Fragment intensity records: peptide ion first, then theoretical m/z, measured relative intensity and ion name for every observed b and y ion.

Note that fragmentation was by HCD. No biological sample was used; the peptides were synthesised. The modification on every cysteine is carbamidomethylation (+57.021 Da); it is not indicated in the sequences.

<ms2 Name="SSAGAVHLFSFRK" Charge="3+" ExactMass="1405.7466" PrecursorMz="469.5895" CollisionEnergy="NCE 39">
<masses>147.113 175.071 269.161 303.214 450.282 467.767 517.301 537.314 581.330 610.294 616.849 660.365 684.383 797.467 934.526</masses>
<heights>0.465 0.402 0.085 0.062 0.114 0.734 0.261 0.327 0.275 0.044 0.165 0.071 1.000 0.923 0.582</heights>
<annotation>"y1" "b2" "y4^2" "y2" "y3" "y7^2" "y8^2" "y4" "y10^2" "b7" "y11^2" "y12^2" "y5" "y6" "y7"</annotation>
</ms2>

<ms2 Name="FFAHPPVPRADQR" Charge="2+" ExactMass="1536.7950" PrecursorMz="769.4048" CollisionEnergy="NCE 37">
<masses>175.119 295.144 303.178 503.240 518.288 1035.569 1235.632</masses>
<heights>0.392 0.112 1.000 0.124 0.248 0.227 0.412</heights>
<annotation>"y1" "b2" "y2" "b4" "y9^2" "y9" "b11"</annotation>
</ms2>

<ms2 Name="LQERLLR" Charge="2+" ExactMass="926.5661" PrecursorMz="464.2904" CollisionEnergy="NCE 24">
<masses>175.119 242.150 279.198 288.203 343.719 371.193 377.235 401.287 407.748 527.294 557.388 640.378 686.431 753.462</masses>
<heights>1.000 0.306 0.741 0.060 0.096 0.041 0.038 0.089 0.127 0.117 0.035 0.095 0.052 0.695</heights>
<annotation>"y1" "b2" "y4^2" "y2" "y5^2" "b3" "b6^2" "y3" "y6^2" "b4" "y4" "b5" "y5" "b6"</annotation>
</ms2>

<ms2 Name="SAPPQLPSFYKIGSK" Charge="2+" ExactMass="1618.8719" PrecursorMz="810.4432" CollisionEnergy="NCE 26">
<masses>147.113 159.076 256.129 291.166 404.250 481.241 532.345 594.325 634.356 682.882 731.409 737.390 766.927 1026.562 1139.646 1267.704 1364.757</masses>
<heights>0.008 0.003 0.012 0.015 0.004 0.004 0.004 0.038 0.004 0.022 1.000 0.014 0.003 0.094 0.014 0.003 0.043</heights>
<annotation>"y1" "b2" "b3" "y3" "y4" "b5" "y5" "b6" "y11^2" "y12^2" "y13^2" "b14^2" "y14^2" "y9" "y10" "y11" "y12"</annotation>
</ms2>

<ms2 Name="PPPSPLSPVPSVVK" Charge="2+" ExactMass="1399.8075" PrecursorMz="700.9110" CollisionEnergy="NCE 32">
<masses>147.113 195.113 246.181 345.250 379.198 406.747 432.282 511.816 529.334 555.332 589.334 603.858 628.403 652.385 676.366 725.456 773.419 812.488 872.488 925.572 1022.624 1056.572 1109.656 1155.641 1206.709 1254.709 1303.762</masses>
<heights>0.084 0.079 0.106 0.016 0.052 0.003 0.008 0.092 0.182 0.020 0.016 0.054 0.003 1.000 0.038 0.127 0.007 0.105 0.155 0.027 0.131 0.029 0.048 0.045 0.225 0.023 0.031</heights>
<annotation>"y1" "b2" "y2" "y3" "b4" "y8^2" "y4" "y10^2" "y5" "y11^2" "b6" "y12^2" "y6" "y13^2" "b7" "y7" "b8" "y8" "b9" "y9" "y10" "b11" "y11" "b12" "y12" "b13" "y13"</annotation>
</ms2>

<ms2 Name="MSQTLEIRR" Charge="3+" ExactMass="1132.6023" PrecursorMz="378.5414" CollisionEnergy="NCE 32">
<masses>175.119 219.080 222.656 287.177 331.220 343.719 394.243 444.304 458.272 501.788 573.347 686.431 787.478</masses>
<heights>0.303 0.034 0.163 0.035 0.017 0.079 0.237 0.072 0.190 1.000 0.060 0.043 0.066</heights>
<annotation>"y1" "b2" "y3^2" "y4^2" "y2" "y5^2" "y6^2" "y3" "y7^2" "y8^2" "y4" "y5" "y6"</annotation>
</ms2>

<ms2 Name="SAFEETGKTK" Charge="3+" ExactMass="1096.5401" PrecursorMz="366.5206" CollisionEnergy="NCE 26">
<masses>147.113 159.076 248.160 267.666 306.145 332.187 396.709 433.277 470.243 505.761 534.325 663.367 792.410</masses>
<heights>0.355 0.609 0.152 0.065 0.017 0.019 0.172 0.281 0.792 0.151 0.508 1.000 0.615</heights>
<annotation>"y1" "b2" "y2" "y5^2" "b3" "y6^2" "y7^2" "y4" "y8^2" "y9^2" "y5" "y6" "y7"</annotation>
</ms2>

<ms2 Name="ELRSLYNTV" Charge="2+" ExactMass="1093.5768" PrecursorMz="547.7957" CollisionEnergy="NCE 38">
<masses>118.086 219.134 399.235 486.267 599.351 762.414 876.457</masses>
<heights>0.296 0.535 0.207 0.282 0.793 0.960 1.000</heights>
<annotation>"y1" "y2" "b3" "b4" "b5" "b6" "b7"</annotation>
</ms2>

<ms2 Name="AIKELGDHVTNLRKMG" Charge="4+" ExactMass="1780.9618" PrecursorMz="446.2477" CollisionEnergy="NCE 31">
<masses>185.128 207.080 335.175 352.531 390.873 409.880 410.229 431.238 432.732 447.575 459.763 482.267 483.272 490.589 491.276 525.970 528.293 533.287 570.982 585.806 604.360 614.317 670.859 718.403 727.398 735.380 799.428 819.451 918.519</masses>
<heights>0.158 0.036 0.046 0.210 0.057 0.108 0.275 0.045 0.072 0.130 0.266 0.038 0.063 0.038 0.077 0.046 0.518 1.000 0.070 0.070 0.069 0.328 0.425 0.157 0.149 0.395 0.056 0.517 0.100</heights>
<annotation>"b2" "y2" "y3" "y9^3" "y10^3" "y11^3" "y7^2" "b12^3" "b8^2" "y12^3" "y8^2" "b9^2" "b13^3" "y13^3" "y4" "b14^3" "y9^2" "y14^3" "y15^3" "y10^2" "y5" "y11^2" "y12^2" "y6" "b7" "y13^2" "y14^2" "y7" "y8"</annotation>
</ms2>

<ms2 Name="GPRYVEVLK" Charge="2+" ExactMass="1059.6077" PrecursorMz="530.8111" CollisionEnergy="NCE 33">
<masses>147.113 155.081 260.197 287.161 311.183 351.682 359.265 401.216 457.758 474.246 488.308 502.300 573.314 587.376 702.357 750.440 801.425 914.509</masses>
<heights>0.508 0.007 0.292 0.010 0.033 0.075 0.073 0.051 0.005 0.020 0.020 0.009 0.059 0.008 1.000 0.027 0.958 0.466</heights>
<annotation>"y1" "b2" "y2" "b5^2" "b3" "b6^2" "y3" "b7^2" "b8^2" "b4" "y4" "y8^2" "b5" "y5" "b6" "y6" "b7" "b8"</annotation>
</ms2>

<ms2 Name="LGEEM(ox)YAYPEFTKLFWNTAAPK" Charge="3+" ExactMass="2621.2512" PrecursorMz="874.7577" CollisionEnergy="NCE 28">
<masses>147.113 171.113 244.166 300.155 315.203 429.198 576.233 601.330 787.410 810.334 825.438 906.970 934.478 942.488 973.397 1024.020 1047.562 1097.537 1162.059</masses>
<heights>0.096 0.176 0.524 0.138 0.119 0.138 0.105 0.076 0.212 0.090 1.000 0.490 0.394 0.506 0.106 0.423 0.220 0.257 0.095</heights>
<annotation>"y1" "b2" "y2" "b3" "y3" "b4" "b5" "y6" "y7" "b7" "y14^2" "y15^2" "y8" "y16^2" "b8" "y17^2" "y9" "y18^2" "y19^2"</annotation>
</ms2>

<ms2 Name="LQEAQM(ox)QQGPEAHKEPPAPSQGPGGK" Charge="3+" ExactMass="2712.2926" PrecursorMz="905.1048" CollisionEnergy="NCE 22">
<masses>242.150 371.193 415.230 442.230 496.762 570.288 625.330 693.860 717.324 727.373 729.378 796.878 842.426 845.382 861.399 870.937 909.926 934.966 973.441 992.516 993.971 998.995 1072.513 1121.559 1136.542 1172.061 1236.582</masses>
<heights>0.201 0.127 0.050 0.051 0.231 0.037 0.086 0.108 0.037 0.086 0.112 0.154 0.132 0.080 1.000 0.386 0.060 0.078 0.094 0.573 0.097 0.077 0.146 0.069 0.161 0.133 0.284</heights>
<annotation>"b2" "b3" "y5" "b4" "y11^2" "b5" "y13^2" "y14^2" "b6" "y8" "y15^2" "b14^2" "y17^2" "b7" "b15^2" "y18^2" "b16^2" "y19^2" "b8" "y11" "b18^2" "y20^2" "y21^2" "y12" "y22^2" "y23^2" "y24^2"</annotation>
</ms2>